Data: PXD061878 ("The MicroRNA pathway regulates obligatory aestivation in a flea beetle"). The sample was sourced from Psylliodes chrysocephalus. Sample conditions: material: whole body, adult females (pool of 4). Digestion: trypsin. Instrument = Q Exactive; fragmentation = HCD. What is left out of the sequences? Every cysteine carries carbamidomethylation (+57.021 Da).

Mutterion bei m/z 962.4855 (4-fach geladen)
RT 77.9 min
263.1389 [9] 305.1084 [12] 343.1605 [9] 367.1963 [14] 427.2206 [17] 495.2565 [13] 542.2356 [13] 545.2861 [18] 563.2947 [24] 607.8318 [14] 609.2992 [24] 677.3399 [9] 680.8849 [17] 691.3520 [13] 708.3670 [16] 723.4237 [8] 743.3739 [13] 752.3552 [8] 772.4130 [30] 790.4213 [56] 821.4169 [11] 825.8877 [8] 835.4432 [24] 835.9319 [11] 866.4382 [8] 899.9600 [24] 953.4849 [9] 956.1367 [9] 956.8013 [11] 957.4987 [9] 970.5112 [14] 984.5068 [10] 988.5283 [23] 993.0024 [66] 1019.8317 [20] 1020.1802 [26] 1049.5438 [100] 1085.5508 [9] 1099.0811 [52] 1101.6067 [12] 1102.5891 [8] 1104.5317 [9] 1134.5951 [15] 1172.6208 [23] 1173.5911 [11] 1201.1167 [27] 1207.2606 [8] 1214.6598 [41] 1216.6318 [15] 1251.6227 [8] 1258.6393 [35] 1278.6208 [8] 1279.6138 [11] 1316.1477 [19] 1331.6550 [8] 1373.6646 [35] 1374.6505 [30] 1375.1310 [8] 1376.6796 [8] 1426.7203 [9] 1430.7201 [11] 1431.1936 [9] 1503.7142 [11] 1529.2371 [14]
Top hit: LNPQHTVPTIDDN(deam)GFVLWESRPIMTYLVNQYGK
How sure: confident, 98%
Mods: deamidation on N13; Monoisotopic mass: 3845.9087 Da; Mass error: +1.1 ppm; Bond coverage: 22 of 32; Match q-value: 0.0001; Neutral mass: 3845.913 Da; Order taken from the database: L1-N2, P3-T6, P8-T9, S20-R21, P22-I23, Y26-L27, Y31-K33
Fragment matches: [(367.1963, "y3"), (427.2206, "internal PTID"), (495.2565, "y4"), (563.2947, "internal PQHTV"), (609.2992, "y5"), (691.3520, "b6"), (708.3670, "y6"), (752.3552, "b14++"), (772.4130, "b7-H2O"), (790.4213, "b7"), (825.8877, "b15++"), (835.4432, "y14++"), (899.9600, "y15++"), (970.5112, "b9-H2O"), (984.5068, "y8"), (988.5283, "b9"), (993.0024, "y16++"), (1019.8317, "y26+++"), (1049.5438, "y17++"), (1085.5508, "y9"), (1099.0811, "y18++"), (1101.6067, "b10"), (1172.6208, "y19++"), (1201.1167, "y20++"), (1207.2606, "y31+++"), (1216.6318, "b11"), (1258.6393, "y21++"), (1316.1477, "b23++"), (1331.6550, "b12"), (1373.6646, "y23++"), (1426.7203, "y12"), (1503.7142, "b14"), (1529.2371, "y26++")]